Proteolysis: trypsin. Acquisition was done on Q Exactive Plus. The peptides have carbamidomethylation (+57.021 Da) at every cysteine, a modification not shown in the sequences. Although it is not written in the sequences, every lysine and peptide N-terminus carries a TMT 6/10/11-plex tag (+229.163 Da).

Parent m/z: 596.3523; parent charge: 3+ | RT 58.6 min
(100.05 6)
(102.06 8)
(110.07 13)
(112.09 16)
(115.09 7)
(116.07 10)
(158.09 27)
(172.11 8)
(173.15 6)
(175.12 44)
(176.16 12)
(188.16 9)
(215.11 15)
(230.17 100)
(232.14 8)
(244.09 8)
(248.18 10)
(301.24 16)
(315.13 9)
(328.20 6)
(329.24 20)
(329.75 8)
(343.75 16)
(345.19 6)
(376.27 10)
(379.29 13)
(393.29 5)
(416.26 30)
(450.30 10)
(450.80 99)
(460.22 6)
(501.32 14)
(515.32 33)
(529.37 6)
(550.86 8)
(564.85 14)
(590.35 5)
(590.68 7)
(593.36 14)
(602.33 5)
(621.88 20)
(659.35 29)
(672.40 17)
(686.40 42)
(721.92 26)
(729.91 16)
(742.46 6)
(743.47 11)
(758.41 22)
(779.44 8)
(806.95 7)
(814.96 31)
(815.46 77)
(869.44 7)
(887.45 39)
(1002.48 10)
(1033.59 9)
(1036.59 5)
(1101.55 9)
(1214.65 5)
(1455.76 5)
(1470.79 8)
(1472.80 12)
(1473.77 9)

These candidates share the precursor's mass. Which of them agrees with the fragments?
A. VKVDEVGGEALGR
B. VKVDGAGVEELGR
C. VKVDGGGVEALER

A - VKVDEVGGEALGR.

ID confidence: 0.99
Marked peaks: 102.06 is immonium E | 112.09 is immonium R-NH3 | 158.09 is y1-NH3 | 175.12 is y1 | 215.11 is y2-NH3 | 230.17 is cleaved tag | 232.14 is y2 | 244.09 is int GGE | 301.24 is a1 | 315.13 is int GGEA | 328.20 is y3-NH3 | 329.24 is b1 | 343.75 is b2++ | 393.29 is b3++ | 416.26 is y4 | 450.80 is b4++ | 515.32 is b5++ | 564.85 is b6++ | 590.35 is prec-H2O+++ | 590.68 is prec-H2O+++ isotope | 593.36 is b7++ | 602.33 is y6 | 621.88 is b8++ | 659.35 is y7 | 686.40 is b9++ | 721.92 is b10++ | 729.91 is y12++ | 758.41 is y8 | 869.44 is y9-H2O | 887.45 is y9 | 1002.48 is y10 | 1101.55 is y11